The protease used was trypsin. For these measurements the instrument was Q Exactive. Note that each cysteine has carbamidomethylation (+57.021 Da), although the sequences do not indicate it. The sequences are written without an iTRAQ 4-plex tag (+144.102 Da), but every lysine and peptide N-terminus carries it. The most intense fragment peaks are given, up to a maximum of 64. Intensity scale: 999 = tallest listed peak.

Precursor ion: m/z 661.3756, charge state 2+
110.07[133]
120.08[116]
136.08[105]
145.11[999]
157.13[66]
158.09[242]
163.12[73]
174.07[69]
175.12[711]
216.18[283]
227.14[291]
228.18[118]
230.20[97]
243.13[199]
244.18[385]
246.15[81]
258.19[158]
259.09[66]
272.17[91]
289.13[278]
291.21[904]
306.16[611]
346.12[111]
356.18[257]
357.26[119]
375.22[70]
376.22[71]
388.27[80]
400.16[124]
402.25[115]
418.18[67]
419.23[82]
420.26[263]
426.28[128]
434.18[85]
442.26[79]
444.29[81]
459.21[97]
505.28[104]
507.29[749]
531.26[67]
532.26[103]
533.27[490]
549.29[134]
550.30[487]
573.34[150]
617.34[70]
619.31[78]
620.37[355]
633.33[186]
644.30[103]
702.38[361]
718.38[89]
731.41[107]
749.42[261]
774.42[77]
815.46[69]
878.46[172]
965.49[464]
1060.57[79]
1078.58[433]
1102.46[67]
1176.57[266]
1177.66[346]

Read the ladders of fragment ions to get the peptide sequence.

A precursor at m/z 661.3756 with charge 2+ means a neutral mass of 1320.737 Da.

Starting from water plus a proton (19.018), the y series reads from the C-terminus:
y1 291.21: +272.19 = K(+144.10)
y2 420.26: +129.05 = E
y3 507.29: +87.03 = S
y4 620.37: +113.08 = L/I
y5 749.42: +129.05 = E
y6 878.46: +129.04 = E
y7 965.49: +87.03 = S
y8 1078.58: +113.09 = L/I
End of the y ladder to MH+: 243.16 = V with the terminal +144.10

For the b series, read from the N-terminus and start from a proton (1.007):
b1 244.18: +243.17 = V with the terminal +144.10
b2 357.26: +113.08 = L/I
b3 444.29: +87.03 = S
b4 573.34: +129.05 = E
b5 702.38: +129.04 = E
b6 815.46: +113.08 = L/I
End of the b ladder to MH+ - H2O: 488.27 = a gap (residues unknown)

Peptide matched to the spectrum: VLSEEISEK, computed mass 1320.738 Da. The steps do not tell L from I, so the letters chosen there are not shown by the ladders.

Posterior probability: 99%
Assigned peaks: 291.21 -> y1; 420.26 -> y2; 507.29 -> y3; 620.37 -> y4; 749.42 -> y5; 878.46 -> y6; 965.49 -> y7; 1078.58 -> y8; 244.18 -> b1; 357.26 -> b2; 444.29 -> b3; 573.34 -> b4; 702.38 -> b5; 815.46 -> b6; 402.25 -> y2-H2O; 731.41 -> y5-H2O; 1060.57 -> y8-H2O; 426.28 -> b3-H2O; 216.18 -> a1; 243.13 -> internal EI; 259.09 -> internal EE; 346.12 -> internal SEE; 459.21 -> internal LSEE; 145.11 -> cleaved tag